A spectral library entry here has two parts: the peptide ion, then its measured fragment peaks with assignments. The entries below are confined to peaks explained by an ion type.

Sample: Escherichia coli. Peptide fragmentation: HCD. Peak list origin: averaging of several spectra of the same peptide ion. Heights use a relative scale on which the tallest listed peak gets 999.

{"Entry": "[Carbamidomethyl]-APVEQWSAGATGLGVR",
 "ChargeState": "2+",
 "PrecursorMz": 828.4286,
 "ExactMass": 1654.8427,
 "msms": [[169.135, 225, "PV-CO internal"], [175.120, 181, "y1"], [197.130, 166, "PV internal"], [198.126, 146, "a2"], [226.120, 198, "b2"], [240.099, 66, "EQ-H2O internal"], [258.112, 80, "EQ internal"], [325.190, 170, "b3"], [326.174, 136, "PVE internal"], [331.211, 143, "y3"], [426.237, 129, "a4"], [454.231, 460, "b4"], [501.320, 125, "y5"], [582.289, 378, "b5"], [602.367, 124, "y6"], [730.425, 400, "y8"], [768.369, 98, "b6"], [801.461, 271, "y9"], [837.403, 86, "b7-H2O"], [888.499, 999, "y10"], [1074.579, 780, "y11"], [1185.601, 119, "y12-NH3"], [1202.644, 375, "y12"], [1331.693, 400, "y13"], [1332.679, 238, "y13 isotope"], [1430.751, 165, "y14"], [1527.779, 78, "y15"]]}
Confidence: very strong

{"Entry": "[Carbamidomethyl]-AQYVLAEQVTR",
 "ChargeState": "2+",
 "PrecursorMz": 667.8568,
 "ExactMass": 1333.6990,
 "msms": [[101.072, 912, "a1"], [136.077, 176, "imm(Y)"], [175.120, 226, "y1"], [200.142, 122, "QV-CO internal"], [228.137, 124, "QV internal"], [229.132, 122, "a2"], [240.100, 105, "b2-NH3"], [257.127, 999, "b2"], [276.170, 89, "y2"], [329.147, 55, "AEQ internal"], [403.165, 156, "b3-NH3"], [420.191, 460, "b3"], [503.297, 125, "y4"], [519.261, 93, "b4"], [615.317, 71, "b5-NH3"], [632.341, 188, "b5"], [703.378, 471, "b6"], [816.461, 599, "y7"], [915.536, 467, "y8"], [916.528, 141, "y8 isotope"], [1078.599, 871, "y9"], [1189.643, 70, "y10-NH3"]]}
Confidence: very strong

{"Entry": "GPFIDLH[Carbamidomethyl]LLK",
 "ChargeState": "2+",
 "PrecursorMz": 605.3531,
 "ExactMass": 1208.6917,
 "msms": [[84.081, 186, "imm(K-NH3)"], [86.097, 999, "imm(L/I)"], [110.071, 194, "imm(H)"], [120.081, 707, "imm(F)"], [127.087, 608, "a2"], [129.102, 288, "y1-H2O"], [130.086, 115, "y1-NH3"], [147.112, 208, "y1"], [155.081, 735, "b2"], [217.134, 98, "PF-CO internal"], [245.129, 66, "PF internal"], [260.196, 75, "y2"], [274.155, 104, "a3"], [302.149, 363, "b3"], [373.280, 41, "y3"], [423.196, 99, "DLH[Carbamidomethyl] internal"], [528.315, 39, "y8²⁺"], [567.361, 95, "y4"], [576.840, 74, "y9²⁺"], [680.445, 129, "y5"], [795.470, 320, "y6"], [796.460, 126, "y6 isotope"], [837.430, 62, "b7"], [908.554, 274, "y7"], [950.513, 66, "b8"], [1055.622, 221, "y8"], [1063.584, 35, "b9"]]}
Confidence: very strong

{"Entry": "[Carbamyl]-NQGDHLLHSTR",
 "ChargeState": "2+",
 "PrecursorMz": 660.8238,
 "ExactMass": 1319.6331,
 "msms": [[101.071, 160, "imm(Q)"], [110.071, 255, "imm(H)"], [158.055, 56, "b1"], [175.119, 631, "y1"], [276.166, 73, "y2"], [363.199, 341, "y3"], [432.247, 379, "y7²⁺"], [500.256, 742, "y4"], [518.263, 227, "y9²⁺"], [573.292, 191, "y10-H2O²⁺"], [578.193, 174, "b5-NH3"], [582.295, 63, "y10²⁺"], [595.219, 178, "b5"], [613.344, 769, "y5"], [651.820, 72, "parent-H2O²⁺"], [652.312, 999, "parent-NH3²⁺"], [691.282, 63, "b6-NH3"], [708.295, 58, "b6"], [726.425, 497, "y6"], [821.387, 66, "b7"], [863.487, 316, "y7"], [978.500, 91, "y8"], [1035.537, 496, "y9"], [1036.524, 182, "y9 isotope"]]}
Confidence: very strong